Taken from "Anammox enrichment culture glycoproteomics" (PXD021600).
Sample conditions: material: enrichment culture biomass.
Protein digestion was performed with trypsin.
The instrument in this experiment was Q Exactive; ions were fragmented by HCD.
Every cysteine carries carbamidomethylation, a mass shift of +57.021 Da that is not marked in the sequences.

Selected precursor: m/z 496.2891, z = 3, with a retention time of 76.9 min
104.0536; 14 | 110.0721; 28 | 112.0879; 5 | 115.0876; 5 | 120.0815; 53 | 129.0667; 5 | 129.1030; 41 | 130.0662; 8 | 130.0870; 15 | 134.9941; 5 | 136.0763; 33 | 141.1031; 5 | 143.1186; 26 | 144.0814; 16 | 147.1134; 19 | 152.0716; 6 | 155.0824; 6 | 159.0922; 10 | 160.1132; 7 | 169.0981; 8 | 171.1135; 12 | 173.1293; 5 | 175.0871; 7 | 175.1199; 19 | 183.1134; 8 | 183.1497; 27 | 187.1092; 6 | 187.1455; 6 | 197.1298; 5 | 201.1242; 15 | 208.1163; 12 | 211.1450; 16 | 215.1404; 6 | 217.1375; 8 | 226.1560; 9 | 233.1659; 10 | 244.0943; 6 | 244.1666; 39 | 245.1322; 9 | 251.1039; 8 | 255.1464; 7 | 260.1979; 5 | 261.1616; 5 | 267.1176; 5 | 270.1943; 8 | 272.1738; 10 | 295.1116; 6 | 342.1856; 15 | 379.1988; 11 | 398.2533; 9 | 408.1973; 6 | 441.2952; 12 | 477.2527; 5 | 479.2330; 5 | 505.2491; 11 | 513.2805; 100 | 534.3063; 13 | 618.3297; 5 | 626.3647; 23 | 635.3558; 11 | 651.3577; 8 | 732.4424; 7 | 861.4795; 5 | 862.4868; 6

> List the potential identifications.
RLQDIPIMYLPK
Estimated probability: 99%

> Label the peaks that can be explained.
Imm-M (104.05); Imm-R-NH3 (112.09); y_1-H2O+ (129.10); y_1-NH3+ (130.09); Imm-Y (136.08); y_1+ (147.11); y_2-H2O+ (226.16); y_2+ (244.17); b_2+ (270.19); int PIM (342.19); b_3+ (398.25); int IMY (408.20); int PIMY (505.25); b_4+ (513.28); b_5+ (626.36); y_5+ (651.36)